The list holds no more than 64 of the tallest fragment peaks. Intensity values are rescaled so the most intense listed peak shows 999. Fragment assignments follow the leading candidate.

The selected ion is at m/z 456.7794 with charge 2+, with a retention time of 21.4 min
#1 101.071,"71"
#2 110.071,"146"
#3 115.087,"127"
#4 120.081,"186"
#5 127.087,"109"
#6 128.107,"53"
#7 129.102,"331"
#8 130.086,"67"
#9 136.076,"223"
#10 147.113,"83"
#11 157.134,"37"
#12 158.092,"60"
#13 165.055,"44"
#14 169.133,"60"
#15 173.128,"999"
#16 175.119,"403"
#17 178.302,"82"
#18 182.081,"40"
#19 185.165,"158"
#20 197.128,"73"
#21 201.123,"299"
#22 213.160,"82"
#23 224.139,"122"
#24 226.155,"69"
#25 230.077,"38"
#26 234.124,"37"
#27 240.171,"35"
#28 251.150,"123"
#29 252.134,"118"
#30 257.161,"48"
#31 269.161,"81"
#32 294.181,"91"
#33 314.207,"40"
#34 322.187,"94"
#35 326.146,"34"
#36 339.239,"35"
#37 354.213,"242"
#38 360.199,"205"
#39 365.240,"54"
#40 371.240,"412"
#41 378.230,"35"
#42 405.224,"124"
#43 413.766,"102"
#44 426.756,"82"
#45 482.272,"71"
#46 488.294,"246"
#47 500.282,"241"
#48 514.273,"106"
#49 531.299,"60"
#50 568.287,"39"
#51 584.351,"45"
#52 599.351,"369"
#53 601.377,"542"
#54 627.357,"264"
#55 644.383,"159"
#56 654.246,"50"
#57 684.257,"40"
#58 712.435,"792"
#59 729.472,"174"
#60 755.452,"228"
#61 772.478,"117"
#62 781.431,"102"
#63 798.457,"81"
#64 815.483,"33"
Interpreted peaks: y1 (175.119), y3 (371.240), y4 (500.282), y5 (599.351), y6 (712.435), b2 (201.123), b3 (314.207), y1-17 (158.092), y2-17 (257.161), y3-17 (354.213), y4-18 (482.272), a2 (173.128), int. PV-28 (169.133), int. VL-28 (185.165), int. PV (197.128), int. VL (213.160)
Candidate: TVLVEPVR
Estimated confidence: 0.99
Not ruled out: none found
Modifications: none
Chemical formula: C41H73N11O12
Precursor mass error: +0.3 ppm
Bonds covered: 5 of 7
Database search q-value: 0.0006
Organism: Scylla paramamosain
Precursor neutral mass: 911.544 Da
Order not fixed by the main ion series: T1-V2, P6-V7

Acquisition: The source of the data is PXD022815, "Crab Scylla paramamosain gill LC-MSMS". In terms of species, the sample is from Scylla paramamosain. Digestion protease: trypsin. Acquired on Orbitrap Fusion Lumos with HCD.